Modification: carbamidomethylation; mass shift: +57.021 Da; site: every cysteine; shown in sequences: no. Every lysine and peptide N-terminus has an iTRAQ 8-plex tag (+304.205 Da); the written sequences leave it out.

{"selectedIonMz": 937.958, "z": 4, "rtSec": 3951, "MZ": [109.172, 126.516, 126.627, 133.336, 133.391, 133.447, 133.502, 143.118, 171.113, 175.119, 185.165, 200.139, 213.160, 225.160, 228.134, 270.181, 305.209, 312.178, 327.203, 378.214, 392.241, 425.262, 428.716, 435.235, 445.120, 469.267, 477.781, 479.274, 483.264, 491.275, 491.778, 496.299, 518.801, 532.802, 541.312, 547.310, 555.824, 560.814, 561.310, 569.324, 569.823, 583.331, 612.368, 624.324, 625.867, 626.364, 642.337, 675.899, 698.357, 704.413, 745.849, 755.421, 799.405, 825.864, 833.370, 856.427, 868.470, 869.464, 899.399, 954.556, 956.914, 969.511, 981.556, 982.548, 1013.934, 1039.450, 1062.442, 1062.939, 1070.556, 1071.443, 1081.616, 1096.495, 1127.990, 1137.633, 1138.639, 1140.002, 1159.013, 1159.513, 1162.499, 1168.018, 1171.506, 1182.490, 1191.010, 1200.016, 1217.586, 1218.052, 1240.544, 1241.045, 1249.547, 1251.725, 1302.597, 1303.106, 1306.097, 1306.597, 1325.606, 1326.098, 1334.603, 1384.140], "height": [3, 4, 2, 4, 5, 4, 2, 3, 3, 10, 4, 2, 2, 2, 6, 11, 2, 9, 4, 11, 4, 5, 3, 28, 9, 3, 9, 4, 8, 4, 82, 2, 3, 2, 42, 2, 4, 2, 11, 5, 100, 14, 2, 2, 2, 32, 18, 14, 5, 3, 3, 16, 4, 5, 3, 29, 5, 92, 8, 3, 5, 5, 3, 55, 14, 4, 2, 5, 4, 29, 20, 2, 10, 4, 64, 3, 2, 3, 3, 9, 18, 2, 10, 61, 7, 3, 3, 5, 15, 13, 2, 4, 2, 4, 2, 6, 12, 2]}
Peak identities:
b5: 869.464
b8: 1138.639
y22^2+: 1200.016
b6: 982.548
y8: 856.427
y19^2+: 1071.443
b7: 1081.616
b3: 642.337
y21^2+: 1171.506
b4: 755.421
y23^2+: 1249.547
y5: 583.331
y18^2+: 1013.934
b9: 1251.725
y25^2+: 1334.603
internal IVG: 270.181
y20^2+: 1127.990
y22-H2O^2+: 1191.010
y1: 175.119
y22-CH4SO^2+: 1168.018
y2: 312.178
y16^2+: 899.399
y11: 1217.586
internal LN: 228.134
y25-NH3^2+: 1326.098
y9: 969.511
y23-NH3^2+: 1241.045
y19-NH3^2+: 1062.939
y3: 425.262
y17^2+: 956.914
y6: 698.357
y15^2+: 825.864
y10: 1070.556
y19-CH4SO^2+: 1039.450
y24^2+ iso1: 1306.597
b1: 392.241
internal IV-CO: 185.165
b2: 479.274
y25-CH4SO^2+ iso1: 1303.106
internal NIV: 327.203
y7: 799.405
y14^2+: 745.849
y23^3+: 833.370
y8^2+: 428.716
a6: 954.556
y21-H2O^2+: 1162.499
internal GL-CO: 143.118
y23-H2O^2+: 1240.544
internal GL: 171.113
y4: 496.299
y26^2+: 1384.140
internal IV: 213.160
y19-H2O^2+: 1062.442
b3-H2O: 624.324
whole tag: 305.209
internal LN-CO: 200.139
y25-H2O^2+: 1325.606
y24^2+: 1306.097
y25-CH4SO^2+: 1302.597
Ranked matches: {"SSYLNIVGLVGSIDNDFCGTDM[+15.9949]TIGTDSALHR": "99%"}
PTMs: oxidation on M22
Calculated mass: 3747.8027 Da
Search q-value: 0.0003
From protein: ATP-dependent 6-phosphofructokinase (Pfkm, A0A0G2KBC7)
Measured neutral mass: 3747.803 Da
Residues whose order the peaks leave open: G19-D21

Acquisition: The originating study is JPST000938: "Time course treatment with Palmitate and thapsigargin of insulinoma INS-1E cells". Biological source: Rattus rattus. Sample details: material: INS-1E insulinoma cells; strain: INS-1E. The protease here was trypsin. Run on LTQ Orbitrap Velos, fragmented with HCD.